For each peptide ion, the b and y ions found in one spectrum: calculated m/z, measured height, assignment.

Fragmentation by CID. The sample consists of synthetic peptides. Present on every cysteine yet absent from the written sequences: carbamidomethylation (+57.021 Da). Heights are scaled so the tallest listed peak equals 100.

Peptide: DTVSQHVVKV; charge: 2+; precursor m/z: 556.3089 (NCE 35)
217.082 1 b_2+
246.181 1 y_2+
291.192 1 y_5++
316.150 1 b_3+
345.250 1 y_3+
355.221 1 y_6++
384.188 1 b_7++
398.737 1 y_7++
403.182 1 b_4+
433.722 1 b_8++
444.318 1 y_4+
448.272 2 y_8++
497.769 3 b_9++
498.795 100 y_9++
581.377 1 y_5+
668.300 1 b_6+
709.436 1 y_6+
767.368 1 b_7+
796.468 3 y_7+
866.437 6 b_8+
895.536 1 y_8+
994.532 1 b_9+
996.584 1 y_9+

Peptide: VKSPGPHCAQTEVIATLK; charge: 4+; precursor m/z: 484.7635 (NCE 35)
147.113 1 y_1+
158.105 1 b_3++
181.126 1 y_3++
216.644 1 y_4++
228.171 1 b_2+
235.134 1 b_7+++
235.142 1 b_5++
260.197 3 y_2+
273.186 20 y_5++
288.478 1 b_8+++
312.157 1 b_9+++
315.203 1 b_3+
322.721 28 y_6++
352.198 1 b_7++
354.843 12 b_10+++
361.245 10 y_3+
387.242 4 y_7++
388.526 13 b_11+++
412.255 1 b_4+
431.540 54 b_12+++
432.213 65 b_8++
432.282 65 y_4+
437.766 8 y_8++
457.575 6 y_12+++
464.563 71 b_13+++
467.732 8 b_9++
469.277 14 b_5+
502.257 18 b_14+++
525.936 5 b_15+++
531.761 27 b_10++
541.284 1 y_15+++
545.366 68 y_5+
566.330 1 b_6+
582.285 20 b_11++
597.314 3 b_17+++
612.993 3 y_17+++
617.329 5 y_11++
644.434 80 y_6+
646.806 100 b_12++
696.340 54 b_13++
703.389 1 b_7+
734.385 1 y_13++
752.882 1 b_14++
773.477 6 y_7+
788.401 1 b_15++
811.422 1 y_15++
874.524 4 y_8+

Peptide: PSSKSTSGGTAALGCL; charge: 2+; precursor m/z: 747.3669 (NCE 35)
272.124 3 b_3+
292.133 26 y_2+
349.154 26 y_3+
395.190 1 b_9++
400.219 13 b_4+
462.238 27 y_4+
481.233 2 b_11++
487.251 7 b_5+
516.751 3 b_12++
533.275 22 y_5+
573.293 11 b_13++
588.299 14 b_6+
601.804 8 b_14++
604.312 14 y_6+
655.324 12 y_14++
675.331 23 b_7+
681.820 44 b_15++
698.840 6 y_15++
705.360 7 y_7+
732.352 16 b_8+
762.381 6 y_8+
789.374 11 b_9+
819.403 17 y_9+
890.421 21 b_10+
906.435 16 y_10+
961.458 50 b_11+
1007.483 8 y_11+
1032.496 71 b_12+
1094.515 10 y_12+
1145.580 100 b_13+
1202.601 39 b_14+
1222.610 4 y_13+
1309.642 9 y_14+
1362.632 1 b_15+
1396.674 3 y_15+

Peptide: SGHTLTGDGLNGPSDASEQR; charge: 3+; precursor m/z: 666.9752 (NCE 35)
260.130 1 y_4++
282.120 2 b_3+
295.648 1 y_5++
299.153 1 b_6++
303.178 18 y_2+
353.162 1 y_6++
383.167 3 b_4+
385.177 2 b_8++
413.688 5 b_9++
432.220 16 y_3+
445.204 100 y_8++
470.230 23 b_10++
473.715 45 y_9++
496.251 13 b_5+
519.252 67 y_4+
527.252 28 b_11++
530.736 41 y_10++
555.762 32 b_12++
587.278 5 y_11++
590.289 35 y_5+
597.299 10 b_6+
604.289 4 b_13++
615.789 13 y_12++
647.805 6 b_14++
654.321 2 b_7+
673.303 1 y_13++
701.813 7 y_14++
705.316 45 y_6+
705.318 45 b_15++
740.837 22 b_16++
752.337 8 y_15++
769.348 17 b_8+
784.353 9 b_17++
792.348 11 y_7+
826.369 19 b_9+
848.874 14 b_18++
859.403 3 y_17++
889.401 53 y_8+
912.903 5 b_19++
939.453 40 b_10+
946.422 39 y_9+
956.443 5 y_19++
1053.496 29 b_11+
1060.465 16 y_10+
1110.517 19 b_12+
1173.549 1 y_11+
1230.571 1 y_12+
1294.602 1 b_14+
1409.629 1 b_15+
1480.666 1 b_16+

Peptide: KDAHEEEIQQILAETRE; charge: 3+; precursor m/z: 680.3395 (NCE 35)
203.108 1 y_3++
244.129 1 b_2+
291.138 1 b_5++
303.148 1 y_5++
304.162 2 y_2+
315.166 1 b_3+
355.659 1 b_6++
359.690 1 y_6++
405.209 9 y_3+
416.232 1 y_7++
420.180 1 b_7++
452.225 3 b_4+
476.722 3 b_8++
480.261 1 y_8++
534.252 17 y_4+
540.751 13 b_9++
544.291 1 y_9++
581.268 3 b_5+
604.781 25 b_10++
605.289 51 y_5+
661.323 74 b_11++
665.354 3 y_11++
710.310 3 b_6+
718.373 100 y_6+
753.383 16 b_13++
794.397 1 y_13++
817.905 14 b_14++
831.457 13 y_7+
839.353 3 b_7+
862.926 2 y_14++
868.429 7 b_15++
898.445 10 y_15++
946.479 20 b_16++
952.437 6 b_8+
955.958 10 y_16++
959.516 6 y_8+
1080.496 3 b_9+
1087.574 1 y_9+
1200.658 1 y_10+
1208.554 1 b_10+
1321.638 1 b_11+
1329.701 1 y_11+
1458.743 1 y_12+
1505.759 1 b_13+
1587.786 1 y_13+

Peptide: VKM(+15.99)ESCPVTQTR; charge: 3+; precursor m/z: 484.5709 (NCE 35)
175.119 7 y_1+
188.107 1 b_3++
202.616 1 y_3++
228.171 3 b_2+
253.140 6 y_4++
276.167 5 y_2+
296.144 6 b_5++
302.674 2 y_5++
351.201 86 y_6++
375.206 4 b_3+
376.159 41 b_6++
404.225 15 y_3+
424.686 19 b_7++
431.216 19 y_7++
474.220 82 b_8++
504.249 4 b_4+
505.273 100 y_4+
524.744 13 b_9++
539.253 2 y_9++
588.773 9 b_10++
591.281 8 b_5+
604.341 14 y_5+
612.771 15 y_10++
639.297 9 b_11++
676.818 10 y_11++
701.394 54 y_6+
751.311 43 b_6+
848.364 1 b_7+
861.425 1 y_7+
947.432 3 b_8+
948.457 2 y_8+
1048.480 1 b_9+

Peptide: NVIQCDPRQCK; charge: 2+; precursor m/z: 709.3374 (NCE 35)
214.119 3 b_2+
307.143 1 y_2+
327.203 8 b_3+
344.682 1 y_5++
402.195 1 y_6++
435.202 1 y_3+
455.261 3 b_4+
482.210 1 y_7++
492.240 1 b_8++
546.240 4 y_8++
556.269 1 b_9++
591.303 2 y_4+
602.782 25 y_9++
615.292 4 b_5+
636.285 3 b_10++
652.316 13 y_10++
688.356 100 y_5+
730.319 20 b_6+
803.383 3 y_6+
963.414 10 y_7+
983.473 2 b_8+
1091.472 13 y_8+
1111.531 3 b_9+
1204.556 4 y_9+
1271.562 1 b_10+

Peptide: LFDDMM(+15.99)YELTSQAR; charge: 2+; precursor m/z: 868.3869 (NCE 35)
246.156 1 y_2+
261.160 3 b_2+
374.215 14 y_3+
376.187 7 b_3+
461.247 68 y_4+
491.214 10 b_4+
562.294 100 y_5+
622.254 7 b_5+
623.284 5 y_10++
675.378 77 y_6+
680.797 1 y_11++
738.311 9 y_12++
769.290 25 b_6+
804.421 76 y_7+
811.845 14 y_13++
932.353 22 b_7+
967.484 83 y_8+
1061.396 31 b_8+
1114.520 25 y_9+
1174.479 36 b_9+
1245.560 25 y_10+
1275.527 22 b_10+
1360.587 20 y_11+
1362.559 4 b_11+
1475.614 35 y_12+
1490.618 10 b_12+
1561.655 8 b_13+
1622.682 1 y_13+

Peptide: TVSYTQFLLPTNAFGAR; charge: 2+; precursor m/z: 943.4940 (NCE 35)
288.155 1 b_3+
303.178 1 y_3+
417.217 1 y_8++
450.246 2 y_4+
451.219 1 b_4+
521.283 2 y_5+
530.301 1 y_10++
552.266 1 b_5+
635.326 2 y_6+
667.864 1 y_12++
680.325 1 b_6+
718.388 1 y_13++
736.374 1 y_7+
799.920 1 y_14++
827.393 2 b_7+
833.426 100 y_8+
843.436 3 y_15++
946.510 1 y_9+
1053.562 11 b_9+
1059.595 13 y_10+
1150.614 1 b_10+
1206.663 8 y_11+
1251.662 1 b_11+
1334.722 3 y_12+
1365.705 1 b_12+
1435.769 2 y_13+
1436.742 3 b_13+
1583.810 2 b_14+
1598.833 1 y_14+
1640.832 1 b_15+
1685.865 1 y_15+
1711.869 1 b_16+

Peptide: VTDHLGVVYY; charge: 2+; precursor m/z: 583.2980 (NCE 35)
182.081 11 y_1+
201.123 1 b_2+
312.161 1 b_6++
316.150 1 b_3+
345.145 68 y_2+
361.695 1 b_7++
411.229 2 b_8++
444.213 13 y_3+
453.209 1 b_4+
483.240 1 y_8++
492.761 37 b_9++
533.764 1 y_9++
543.281 1 y_4+
566.293 3 b_5+
600.303 1 y_5+
623.315 2 b_6+
713.387 1 y_6+
722.383 35 b_7+
821.452 100 b_8+
850.446 1 y_7+
965.473 3 y_8+
984.515 54 b_9+
1066.520 1 y_9+

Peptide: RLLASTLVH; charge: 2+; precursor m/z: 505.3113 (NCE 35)
156.077 35 y_1+
235.142 1 y_4++
255.145 12 y_2+
270.192 1 b_2+
271.176 1 b_5++
314.177 1 y_6++
368.229 3 y_3+
378.242 1 b_7++
383.277 2 b_3+
427.261 5 y_8++
427.777 5 b_8++
454.314 4 b_4+
469.277 12 y_4+
541.346 3 b_5+
556.309 2 y_5+
627.346 3 y_6+
642.393 8 b_6+
740.430 2 y_7+
755.477 30 b_7+
853.514 10 y_8+
854.546 100 b_8+

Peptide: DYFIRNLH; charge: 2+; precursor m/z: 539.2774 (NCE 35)
156.077 9 y_1+
269.161 3 y_2+
270.156 1 y_4++
279.098 16 b_2+
348.179 1 b_5++
383.204 6 y_3+
405.201 1 b_6++
426.166 14 b_3+
461.743 4 b_7++
539.250 2 b_4+
539.305 2 y_4+
652.389 45 y_5+
695.351 9 b_5+
799.457 41 y_6+
809.394 14 b_6+
922.478 100 b_7+
962.521 1 y_7+